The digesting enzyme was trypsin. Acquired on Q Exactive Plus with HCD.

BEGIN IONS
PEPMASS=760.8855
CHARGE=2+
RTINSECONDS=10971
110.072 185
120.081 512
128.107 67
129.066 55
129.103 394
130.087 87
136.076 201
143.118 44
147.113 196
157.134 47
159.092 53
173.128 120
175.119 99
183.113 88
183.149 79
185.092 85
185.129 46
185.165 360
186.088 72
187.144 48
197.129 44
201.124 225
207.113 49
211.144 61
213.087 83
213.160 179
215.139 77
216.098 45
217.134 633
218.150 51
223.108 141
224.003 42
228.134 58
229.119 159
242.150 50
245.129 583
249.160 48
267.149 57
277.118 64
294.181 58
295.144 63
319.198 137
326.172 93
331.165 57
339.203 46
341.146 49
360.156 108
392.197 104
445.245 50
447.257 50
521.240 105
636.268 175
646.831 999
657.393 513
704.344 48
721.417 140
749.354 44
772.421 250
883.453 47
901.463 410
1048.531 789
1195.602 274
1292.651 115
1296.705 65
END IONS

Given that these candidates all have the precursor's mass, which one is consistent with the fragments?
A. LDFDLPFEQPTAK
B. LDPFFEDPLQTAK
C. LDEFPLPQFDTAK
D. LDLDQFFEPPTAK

Candidate B: LDPFFEDPLQTAK. How many b and y ions match? 7 for A, 15 for B, 7 for C and 7 for D.

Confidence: confident, 99%
Fragment ions:
* 147.113 = y1
* 218.150 = y2
* 319.198 = y3
* 447.257 = y4
* 657.393 = y6
* 772.421 = y7
* 901.463 = y8
* 1048.531 = y9
* 1195.602 = y10
* 1292.651 = y11
* 646.831 = y11²⁺
* 704.344 = y12²⁺
* 229.119 = b2
* 326.172 = b3
* 749.354 = b6
* 129.103 = y1-H2O
* 130.087 = y1-NH3
* 883.453 = y8-H2O
* 201.124 = a2
* 183.149 = internal-PL-CO
* 185.092 = internal-DP-CO
* 211.144 = internal-PL
* 213.087 = internal-DP
* 217.134 = internal-PF-CO
* 242.150 = internal-LQ
* 245.129 = internal-PF
* 267.149 = internal-FF-CO
* 277.118 = internal-FE
* 295.144 = internal-FF
* 339.203 = internal-PLQ
* 360.156 = internal-DPF
* 392.197 = internal-PFF
* 521.240 = internal-PFFE
* 636.268 = internal-PFFED
* 120.081 = imm(F)